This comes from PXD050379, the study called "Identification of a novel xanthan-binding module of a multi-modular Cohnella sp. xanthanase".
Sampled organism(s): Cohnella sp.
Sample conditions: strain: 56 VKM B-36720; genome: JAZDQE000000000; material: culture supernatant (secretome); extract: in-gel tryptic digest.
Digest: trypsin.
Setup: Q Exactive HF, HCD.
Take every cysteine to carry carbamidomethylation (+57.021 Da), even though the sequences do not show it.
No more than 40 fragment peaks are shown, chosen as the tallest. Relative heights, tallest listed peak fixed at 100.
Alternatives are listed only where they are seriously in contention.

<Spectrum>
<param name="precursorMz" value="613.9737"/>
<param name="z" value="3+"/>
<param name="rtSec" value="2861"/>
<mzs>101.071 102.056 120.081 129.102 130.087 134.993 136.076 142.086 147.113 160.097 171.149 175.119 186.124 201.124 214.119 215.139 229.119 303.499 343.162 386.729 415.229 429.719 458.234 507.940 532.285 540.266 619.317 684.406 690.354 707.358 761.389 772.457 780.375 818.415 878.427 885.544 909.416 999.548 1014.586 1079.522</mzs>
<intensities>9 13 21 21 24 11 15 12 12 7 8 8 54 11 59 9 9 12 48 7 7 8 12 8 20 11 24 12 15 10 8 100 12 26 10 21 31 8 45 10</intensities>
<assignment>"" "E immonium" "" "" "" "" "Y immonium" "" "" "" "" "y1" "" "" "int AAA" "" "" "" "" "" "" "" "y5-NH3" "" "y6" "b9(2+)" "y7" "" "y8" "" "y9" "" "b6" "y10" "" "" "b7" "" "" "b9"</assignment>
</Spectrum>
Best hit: RMTYLDEIGAASGAAASR
Estimated confidence: 90%
PTMs: none
Molecular formula: C76H126N24O27S
Theoretical neutral mass: 1838.8945 Da
Precursor mass error: +2.6 ppm
Share of listed intensity explained: 34%
Backbone bonds with an ion: 8 of 17
Residues the ladder does not order: R1-D6, G13-S17